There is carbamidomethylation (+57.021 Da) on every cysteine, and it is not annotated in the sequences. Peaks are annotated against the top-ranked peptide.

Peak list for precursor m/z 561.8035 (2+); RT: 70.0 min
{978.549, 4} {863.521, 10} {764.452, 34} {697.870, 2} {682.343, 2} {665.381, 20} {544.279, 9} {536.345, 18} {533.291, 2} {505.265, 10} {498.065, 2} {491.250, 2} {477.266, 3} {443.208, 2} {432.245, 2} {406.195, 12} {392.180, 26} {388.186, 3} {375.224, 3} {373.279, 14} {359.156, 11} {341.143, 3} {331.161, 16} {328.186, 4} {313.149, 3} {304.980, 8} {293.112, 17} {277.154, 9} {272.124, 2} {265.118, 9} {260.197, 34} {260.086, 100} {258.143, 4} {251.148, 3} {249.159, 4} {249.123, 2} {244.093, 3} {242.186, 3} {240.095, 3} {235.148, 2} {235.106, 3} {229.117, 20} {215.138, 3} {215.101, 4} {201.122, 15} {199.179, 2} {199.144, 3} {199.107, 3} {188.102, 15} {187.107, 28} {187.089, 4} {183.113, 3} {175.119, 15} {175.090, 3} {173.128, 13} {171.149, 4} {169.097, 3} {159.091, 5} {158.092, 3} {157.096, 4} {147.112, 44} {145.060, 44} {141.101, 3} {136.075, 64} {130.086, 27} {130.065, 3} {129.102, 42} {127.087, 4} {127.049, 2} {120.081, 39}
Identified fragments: b3+ = 260.09, Y immonium = 136.08, y1+ = 147.11, b2+ = 145.06, y1-H2O+ = 129.10, y2+ = 260.20, y6+ = 764.45, int DV-CO = 187.11, y1-NH3+ = 130.09, int VEY = 392.18, int VE = 229.12, y5+ = 665.38, y4+ = 536.35, int EY = 293.11, a4+ = 331.16, int VE-CO = 201.12, y3+ = 373.28, int EYL = 406.20, b4+ = 359.16, y7+ = 863.52, int VEYL = 505.27, int YL = 277.15, int EY-CO = 265.12, y8+ = 978.55, int DV = 215.10, int VV-CO = 171.15, int VVE = 328.19, int YL-CO = 249.16, int EYL-H2O = 388.19, b4-H2O+ = 341.14, y2-H2O+ = 242.19, int VV = 199.14, int VVEY = 491.25, b2-H2O+ = 127.05, int GDV = 272.12
Hits:
  SGDVVEYLLK: confident
Elemental formula: C51H83N11O17
Theoretical neutral mass: 1121.5968 Da
Mass error: -3.9 ppm
Share of listed intensity explained: 78%
Backbone bonds with an ion: 8 of 9
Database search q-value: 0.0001
Protein match: Valine--tRNA ligase, mitochondrial (Vars2, Q3U2A8)
Protein's organism: Mus musculus
Precursor neutral mass: 1121.592 Da

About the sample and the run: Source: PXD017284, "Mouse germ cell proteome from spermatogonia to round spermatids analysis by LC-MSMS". In terms of species, the sample is from Mus musculus. The sample: material: male germ cells; fraction: fraction 2. The protease used was trypsin. Mass spectrometer Q Exactive HF, fragmentation HCD.